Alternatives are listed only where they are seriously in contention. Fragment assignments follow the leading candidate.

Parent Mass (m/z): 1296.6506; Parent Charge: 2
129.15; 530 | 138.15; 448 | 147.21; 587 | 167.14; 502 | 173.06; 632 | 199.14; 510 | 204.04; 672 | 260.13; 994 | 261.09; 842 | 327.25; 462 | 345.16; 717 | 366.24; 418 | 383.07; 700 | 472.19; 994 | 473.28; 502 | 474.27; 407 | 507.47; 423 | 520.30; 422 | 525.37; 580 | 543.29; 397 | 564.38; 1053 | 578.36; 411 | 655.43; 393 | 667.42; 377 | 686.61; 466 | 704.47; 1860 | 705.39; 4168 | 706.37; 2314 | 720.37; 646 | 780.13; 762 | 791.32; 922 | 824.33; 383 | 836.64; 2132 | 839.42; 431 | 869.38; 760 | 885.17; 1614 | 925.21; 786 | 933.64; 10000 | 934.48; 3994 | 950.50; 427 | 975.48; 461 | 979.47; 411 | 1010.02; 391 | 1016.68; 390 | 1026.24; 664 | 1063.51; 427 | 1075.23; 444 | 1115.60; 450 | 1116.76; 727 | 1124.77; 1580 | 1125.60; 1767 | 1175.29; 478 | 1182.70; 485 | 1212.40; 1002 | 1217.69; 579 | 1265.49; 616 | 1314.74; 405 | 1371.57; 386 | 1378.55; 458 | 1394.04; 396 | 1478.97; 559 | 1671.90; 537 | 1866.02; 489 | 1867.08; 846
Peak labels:
  933.64 y_20(2+)
  836.64 y_18(2+)
  885.17 y_19(2+)
  1124.77 y_24(2+)
  564.38 y_6
  791.32 y_9
  345.16 b_4
  720.37 y_8
  173.06 b_2
  525.37 b_6-H2O
  1866.02 y_20
  1175.29 y_25(2+)
  327.25 b_4-H2O
  975.48 y_11
  1115.60 b_12
  507.47 y_5
  543.29 b_6
  824.33 b_9
Proposed sequence: TAATPTPSPPPPGTTQDALAGVGSTGSR
Posterior probability: 90%
Modified residues: none
Elemental formula: C109H178N32O41
Theoretical neutral mass: 2591.2827 Da
Bonds covered: 13 of 27
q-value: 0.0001
Observed mass: 2591.287 Da

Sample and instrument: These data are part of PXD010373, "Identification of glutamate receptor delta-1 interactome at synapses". This one is from Mus musculus. Cleaved with trypsin. These are HCD spectra acquired on Orbitrap Fusion Lumos. Low-resolution MS/MS; allow 0.5 m/z on fragment masses.